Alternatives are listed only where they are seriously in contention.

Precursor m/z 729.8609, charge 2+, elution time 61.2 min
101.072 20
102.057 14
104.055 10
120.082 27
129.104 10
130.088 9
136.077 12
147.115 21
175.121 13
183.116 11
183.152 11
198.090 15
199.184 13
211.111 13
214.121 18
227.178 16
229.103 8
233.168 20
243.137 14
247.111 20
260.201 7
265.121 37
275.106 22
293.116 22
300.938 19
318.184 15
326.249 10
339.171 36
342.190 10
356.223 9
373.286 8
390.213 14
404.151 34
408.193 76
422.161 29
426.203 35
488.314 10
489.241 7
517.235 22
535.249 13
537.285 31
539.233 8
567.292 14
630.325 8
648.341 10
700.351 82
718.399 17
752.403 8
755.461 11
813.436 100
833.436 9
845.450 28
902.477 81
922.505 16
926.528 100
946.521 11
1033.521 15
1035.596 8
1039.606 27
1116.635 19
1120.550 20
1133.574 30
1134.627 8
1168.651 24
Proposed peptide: [Gln->pyro-Glu]-QVQSMGPMEDLLK [0.99]
Mods: cyclisation to pyroglutamate on the N-terminus
Monoisotopic mass: 1457.6894 Da
Mass error: +12.2 ppm
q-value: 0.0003
Precursor neutral mass: 1457.707 Da
Order not fixed by the main ion series: Q1-V2, P7-E9
Ions assigned: y1+ (147.115); y2+ (260.201); y3+ (373.286); y4+ (488.314); y7+ (845.450); y8+ (902.477); y9+ (1033.521); y10+ (1120.550); b2+ (211.111); b3+ (339.171); b4+ (426.203); y1-H2O+ (129.104); y1-NH3+ (130.088); b4-H2O+ (408.193); b5-H2O+ (539.233); a2+ (183.116); Imm-Q (101.072); Imm-E (102.057); Imm-M (104.055)

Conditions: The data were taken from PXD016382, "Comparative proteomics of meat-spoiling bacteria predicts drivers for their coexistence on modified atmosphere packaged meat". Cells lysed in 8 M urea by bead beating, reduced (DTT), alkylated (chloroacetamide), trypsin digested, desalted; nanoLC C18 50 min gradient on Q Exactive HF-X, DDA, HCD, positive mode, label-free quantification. Digestion: trypsin. Fragment spectra were generated by HCD and measured on Q Exactive HF-X.